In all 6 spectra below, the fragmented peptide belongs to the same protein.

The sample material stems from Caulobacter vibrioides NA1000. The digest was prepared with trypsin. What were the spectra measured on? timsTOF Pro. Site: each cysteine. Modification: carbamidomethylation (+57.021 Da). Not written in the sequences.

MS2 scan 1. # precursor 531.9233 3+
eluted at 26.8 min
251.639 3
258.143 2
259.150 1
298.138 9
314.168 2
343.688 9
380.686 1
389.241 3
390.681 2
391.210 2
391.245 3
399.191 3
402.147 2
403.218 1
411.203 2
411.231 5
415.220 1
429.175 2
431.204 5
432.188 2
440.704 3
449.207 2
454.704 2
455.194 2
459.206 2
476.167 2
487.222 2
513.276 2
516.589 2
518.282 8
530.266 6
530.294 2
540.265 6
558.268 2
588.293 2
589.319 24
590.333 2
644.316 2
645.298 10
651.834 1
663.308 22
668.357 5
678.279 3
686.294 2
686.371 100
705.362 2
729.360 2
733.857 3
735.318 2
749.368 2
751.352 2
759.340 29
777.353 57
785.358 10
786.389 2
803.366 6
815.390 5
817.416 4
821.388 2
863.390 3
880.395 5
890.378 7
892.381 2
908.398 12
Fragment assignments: 389.241 y3; 518.282 y4; 589.319 y5; 686.371 y6; 343.688 y6(2+); 817.416 y7; 449.207 b3; 663.308 b5; 777.353 b6; 908.398 b7; 454.704 b7(2+); 258.143 y2-H2O; 668.357 y6-H2O; 431.204 b3-H2O; 432.188 b3-NH3; 530.266 b4-H2O; 645.298 b5-H2O; 759.340 b6-H2O; 890.378 b7-H2O; 880.395 a7; 298.138 int PAE; 314.168 int AEI; 540.265 int PAEIE
Peptide call: EYRVDNMPAEIEK
Estimated confidence: confident, 99%

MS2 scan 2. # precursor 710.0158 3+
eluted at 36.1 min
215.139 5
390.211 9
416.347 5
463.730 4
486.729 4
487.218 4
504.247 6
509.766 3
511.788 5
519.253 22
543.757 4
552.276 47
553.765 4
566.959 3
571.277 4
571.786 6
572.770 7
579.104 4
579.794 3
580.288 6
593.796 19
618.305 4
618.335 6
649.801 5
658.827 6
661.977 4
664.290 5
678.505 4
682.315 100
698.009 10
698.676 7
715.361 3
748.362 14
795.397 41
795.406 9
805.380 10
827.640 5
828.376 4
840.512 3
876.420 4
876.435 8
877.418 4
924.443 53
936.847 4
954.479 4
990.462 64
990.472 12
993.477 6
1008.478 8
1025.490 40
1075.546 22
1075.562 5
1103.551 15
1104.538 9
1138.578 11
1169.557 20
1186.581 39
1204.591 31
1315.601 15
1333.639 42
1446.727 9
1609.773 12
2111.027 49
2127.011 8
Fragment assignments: 390.211 y3; 519.253 y4; 682.315 y5; 795.397 y6; 924.443 y7; 1025.490 y8; 1138.578 y9; 954.479 y16(2+); 748.362 b6; 805.380 b7; 876.420 b8; 990.462 b9; 1103.551 b10; 552.276 b10(2+); 1204.591 b11; 1333.639 b12; 1446.727 b13; 1609.773 b14; 1008.478 y8-NH3; 504.247 y8-H2O(2+); 618.305 y10-NH3(2+); 486.729 b9-H2O(2+); 487.218 b9-NH3(2+); 543.757 b10-NH3(2+); 1186.581 b11-H2O; 593.796 b11-H2O(2+); 715.361 b13-NH3(2+); 1075.546 a10; 215.139 int LT
Peptide call: YGLREEGANLTEIYENTR
Estimated confidence: confident, 99%

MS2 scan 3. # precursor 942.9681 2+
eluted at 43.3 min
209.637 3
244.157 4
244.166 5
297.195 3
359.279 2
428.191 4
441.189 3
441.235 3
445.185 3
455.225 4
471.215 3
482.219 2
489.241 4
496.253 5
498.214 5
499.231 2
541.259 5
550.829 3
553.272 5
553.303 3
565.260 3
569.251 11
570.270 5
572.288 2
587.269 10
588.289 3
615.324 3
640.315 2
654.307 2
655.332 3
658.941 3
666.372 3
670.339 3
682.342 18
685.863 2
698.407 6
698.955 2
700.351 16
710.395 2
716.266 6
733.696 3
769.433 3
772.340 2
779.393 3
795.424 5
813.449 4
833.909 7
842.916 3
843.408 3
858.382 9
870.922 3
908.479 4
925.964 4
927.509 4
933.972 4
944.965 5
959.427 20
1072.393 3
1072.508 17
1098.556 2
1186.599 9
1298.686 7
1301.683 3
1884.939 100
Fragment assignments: 244.166 y2; 496.253 y4; 553.272 y5; 640.315 y6; 858.382 y8; 959.427 y9; 1072.508 y10; 1298.686 y12; 842.916 y16(2+); 445.185 b4; 587.269 b6; 700.351 b7; 813.449 b8; 471.215 y9-H2O(2+); 833.909 y16-H2O(2+); 498.214 b5-H2O; 569.251 b6-H2O; 682.342 b7-H2O; 795.424 b8-H2O; 933.972 precursor-H2O(2+); 1884.939 precursor
Peptide call: TVEDAALLLTSMSGHDPK
Estimated confidence: confident, 99%

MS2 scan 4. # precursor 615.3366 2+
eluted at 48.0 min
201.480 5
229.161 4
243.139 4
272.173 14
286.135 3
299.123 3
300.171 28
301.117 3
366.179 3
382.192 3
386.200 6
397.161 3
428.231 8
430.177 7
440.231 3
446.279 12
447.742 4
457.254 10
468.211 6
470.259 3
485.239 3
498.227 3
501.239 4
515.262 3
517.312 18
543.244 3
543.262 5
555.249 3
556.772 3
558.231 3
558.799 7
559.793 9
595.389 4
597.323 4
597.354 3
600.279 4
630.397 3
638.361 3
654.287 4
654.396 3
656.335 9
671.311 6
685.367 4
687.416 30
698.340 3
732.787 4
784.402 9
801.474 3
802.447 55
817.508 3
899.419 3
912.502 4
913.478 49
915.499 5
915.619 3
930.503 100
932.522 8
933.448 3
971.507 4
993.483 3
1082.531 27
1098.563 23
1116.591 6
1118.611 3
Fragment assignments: 446.279 y3; 517.312 y4; 630.397 y5; 687.416 y6; 802.447 y7; 930.503 y8; 1116.591 y9; 558.799 y9(2+); 300.171 b2; 428.231 b3; 543.262 b4; 600.279 b5; 784.402 b7; 912.502 y8-H2O; 913.478 y8-NH3; 1098.563 y9-H2O; 272.173 a2; 515.262 a4; 301.117 int QDG
Peptide call: LWQDGIAWLK
Estimated confidence: confident, 99%

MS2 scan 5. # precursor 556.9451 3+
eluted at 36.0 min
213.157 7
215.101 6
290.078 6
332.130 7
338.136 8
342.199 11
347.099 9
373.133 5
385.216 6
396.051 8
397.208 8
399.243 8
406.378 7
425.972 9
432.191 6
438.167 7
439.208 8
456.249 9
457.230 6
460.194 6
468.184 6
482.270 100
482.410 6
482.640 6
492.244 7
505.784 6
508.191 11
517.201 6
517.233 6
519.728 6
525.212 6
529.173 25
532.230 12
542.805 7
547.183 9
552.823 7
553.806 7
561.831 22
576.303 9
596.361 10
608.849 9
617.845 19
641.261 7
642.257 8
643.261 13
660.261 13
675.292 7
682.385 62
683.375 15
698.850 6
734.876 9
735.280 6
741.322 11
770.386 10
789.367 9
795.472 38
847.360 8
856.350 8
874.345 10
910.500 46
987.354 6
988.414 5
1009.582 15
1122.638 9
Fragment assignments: 385.216 y3; 482.270 y4; 682.385 y6; 795.472 y7; 910.500 y8; 1009.582 y9; 1122.638 y10; 561.831 y10(2+); 734.876 y13(2+); 770.386 y14(2+); 547.183 b5; 660.261 b6; 874.345 b8; 552.823 y10-H2O(2+); 617.845 y11-NH3(2+); 529.173 b5-H2O; 642.257 b6-H2O; 741.322 b7-H2O; 856.350 b8-H2O; 213.157 int IV; 215.101 int VD; 290.078 int CE; 342.199 int EIV; 347.099 int GCE; 457.230 int EIVD
Peptide call: EAGCEIVDISLPHTK
Estimated confidence: confident, 99%

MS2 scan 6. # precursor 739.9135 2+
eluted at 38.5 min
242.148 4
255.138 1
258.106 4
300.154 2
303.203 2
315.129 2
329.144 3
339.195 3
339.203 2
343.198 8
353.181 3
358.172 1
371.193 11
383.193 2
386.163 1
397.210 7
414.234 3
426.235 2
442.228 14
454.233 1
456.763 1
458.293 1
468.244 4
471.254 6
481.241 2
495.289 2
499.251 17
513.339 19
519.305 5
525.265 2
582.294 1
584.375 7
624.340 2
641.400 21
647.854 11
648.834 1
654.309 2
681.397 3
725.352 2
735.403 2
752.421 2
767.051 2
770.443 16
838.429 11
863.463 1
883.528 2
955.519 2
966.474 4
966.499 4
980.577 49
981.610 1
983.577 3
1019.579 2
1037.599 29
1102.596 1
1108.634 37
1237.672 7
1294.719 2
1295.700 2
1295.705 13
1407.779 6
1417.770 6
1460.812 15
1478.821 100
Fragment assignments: 303.203 y3; 513.339 y5; 584.375 y6; 641.400 y7; 770.443 y8; 883.528 y9; 980.577 y10; 1037.599 y11; 519.305 y11(2+); 1108.634 y12; 1237.672 y13; 1294.719 y14; 647.854 y14(2+); 1407.779 y15; 242.148 b3; 371.193 b4; 442.228 b5; 499.251 b6; 838.429 b9; 966.499 b11; 752.421 y8-H2O; 1019.579 y11-H2O; 353.181 b4-H2O; 481.241 b6-H2O; 343.198 a4; 414.234 a5; 471.254 a6; 1478.821 precursor; 258.106 int GEA; 300.154 int LGE; 315.129 int GEAG; 339.203 int AGPL; 397.210 int GPLE; 468.244 int PLEGA
Peptide call: ALGEAGPLEGAPLGVK
Estimated confidence: confident, 99%

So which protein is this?
Glutamyl-tRNA(Gln) amidotransferase subunit A (gatA, B8GZJ5).

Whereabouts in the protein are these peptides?
ALGEAGPLEGAPLGVK (62-77), TVEDAALLLTSMSGHDPK (222-239), EYRVDNMPAEIEK (269-281), LWQDGIAWLK (282-291), EAGCEIVDISLPHTK (292-306), YGLREEGANLTEIYENTR (332-349).

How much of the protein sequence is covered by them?
18% of the sequence (90 out of 489 residues).